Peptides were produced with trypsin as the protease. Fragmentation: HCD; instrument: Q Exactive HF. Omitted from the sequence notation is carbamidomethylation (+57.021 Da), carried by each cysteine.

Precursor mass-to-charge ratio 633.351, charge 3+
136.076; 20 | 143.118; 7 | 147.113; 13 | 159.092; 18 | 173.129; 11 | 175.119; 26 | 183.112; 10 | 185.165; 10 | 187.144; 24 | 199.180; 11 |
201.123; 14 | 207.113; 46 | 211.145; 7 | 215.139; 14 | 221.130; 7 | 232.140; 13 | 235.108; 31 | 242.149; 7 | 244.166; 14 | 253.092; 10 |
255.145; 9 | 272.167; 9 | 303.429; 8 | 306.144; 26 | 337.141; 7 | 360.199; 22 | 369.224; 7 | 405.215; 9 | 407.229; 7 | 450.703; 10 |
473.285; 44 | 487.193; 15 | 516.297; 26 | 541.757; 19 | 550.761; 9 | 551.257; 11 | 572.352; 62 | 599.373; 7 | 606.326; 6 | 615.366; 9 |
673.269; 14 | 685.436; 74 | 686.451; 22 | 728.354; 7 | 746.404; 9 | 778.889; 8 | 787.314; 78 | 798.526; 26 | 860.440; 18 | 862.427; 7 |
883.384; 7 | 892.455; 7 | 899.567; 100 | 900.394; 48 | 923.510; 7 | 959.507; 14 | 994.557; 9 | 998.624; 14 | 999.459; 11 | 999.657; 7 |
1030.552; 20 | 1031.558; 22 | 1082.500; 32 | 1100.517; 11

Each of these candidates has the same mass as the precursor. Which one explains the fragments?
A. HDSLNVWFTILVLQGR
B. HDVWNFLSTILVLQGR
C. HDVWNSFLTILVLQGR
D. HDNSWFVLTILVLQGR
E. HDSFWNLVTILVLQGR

Pick E, HDSFWNLVTILVLQGR.

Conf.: 99%
Peaks accounted for: 899.57 -> y8; 787.31 -> b6; 685.44 -> y6; 572.35 -> y5; 900.39 -> b7; 207.11 -> internal-SF-CO; 473.29 -> y4; 1082.50 -> b9-H2O; 235.11 -> internal-SF; 175.12 -> y1; 798.53 -> y7; 187.14 -> internal-TI-CO; 360.20 -> y3; 541.76 -> b9-H2O(2+); 159.09 -> imm. W; 487.19 -> b4; 673.27 -> b5; 998.62 -> y9; 201.12 -> internal-VT; 215.14 -> internal-TI; 232.14 -> y2; 999.46 -> b8; 1100.52 -> b9; 173.13 -> internal-VT-CO; 183.11 -> internal-VT-H2O; 450.70 -> b7(2+); 253.09 -> b2; 550.76 -> b9(2+); 337.14 -> b5(2+); 242.15 -> internal-LQ